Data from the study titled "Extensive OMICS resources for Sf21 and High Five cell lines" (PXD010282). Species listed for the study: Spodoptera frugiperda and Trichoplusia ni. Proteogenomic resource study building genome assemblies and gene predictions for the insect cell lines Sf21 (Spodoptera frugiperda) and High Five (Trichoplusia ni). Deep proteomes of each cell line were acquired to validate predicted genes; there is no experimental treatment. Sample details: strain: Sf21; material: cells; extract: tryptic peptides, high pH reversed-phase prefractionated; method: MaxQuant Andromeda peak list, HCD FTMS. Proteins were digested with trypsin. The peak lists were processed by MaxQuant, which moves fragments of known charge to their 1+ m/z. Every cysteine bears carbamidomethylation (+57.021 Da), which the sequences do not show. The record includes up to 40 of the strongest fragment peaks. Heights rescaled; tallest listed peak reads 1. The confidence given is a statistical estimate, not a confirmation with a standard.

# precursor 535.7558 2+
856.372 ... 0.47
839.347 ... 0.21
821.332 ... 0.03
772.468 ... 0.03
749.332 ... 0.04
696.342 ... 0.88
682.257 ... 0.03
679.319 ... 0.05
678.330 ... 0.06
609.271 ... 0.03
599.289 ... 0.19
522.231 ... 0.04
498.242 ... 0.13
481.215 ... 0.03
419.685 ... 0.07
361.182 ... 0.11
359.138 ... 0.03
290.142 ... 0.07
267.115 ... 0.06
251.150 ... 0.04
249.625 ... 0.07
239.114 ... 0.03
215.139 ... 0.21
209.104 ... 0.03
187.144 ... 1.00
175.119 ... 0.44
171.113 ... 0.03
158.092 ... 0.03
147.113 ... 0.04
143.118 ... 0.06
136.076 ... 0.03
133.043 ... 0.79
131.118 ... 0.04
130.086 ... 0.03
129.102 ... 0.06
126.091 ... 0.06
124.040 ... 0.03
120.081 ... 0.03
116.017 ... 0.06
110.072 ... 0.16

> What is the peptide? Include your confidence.
TLCPTHADR (99%)

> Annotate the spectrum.
imm(H) = 110.072 | imm(C(cam)) = 133.043 | y1-17 = 158.092 | y1 = 175.119 | a2 = 187.144 | HA internal = 209.104 | b2 = 215.139 | TH internal = 239.114 | y4^2+ = 249.625 | CPT internal = 359.138 | y3 = 361.182 | y7-18^2+ = 419.685 | y4-17 = 481.215 | y4 = 498.242 | PTHAD internal = 522.231 | y5 = 599.289 | y6-18 = 678.330 | y6-17 = 679.319 | y6 = 696.342 | y7-17 = 839.347 | y7 = 856.372

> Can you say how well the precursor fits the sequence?
The theoretical m/z is 535.7560, which gives an error of -0.4 ppm.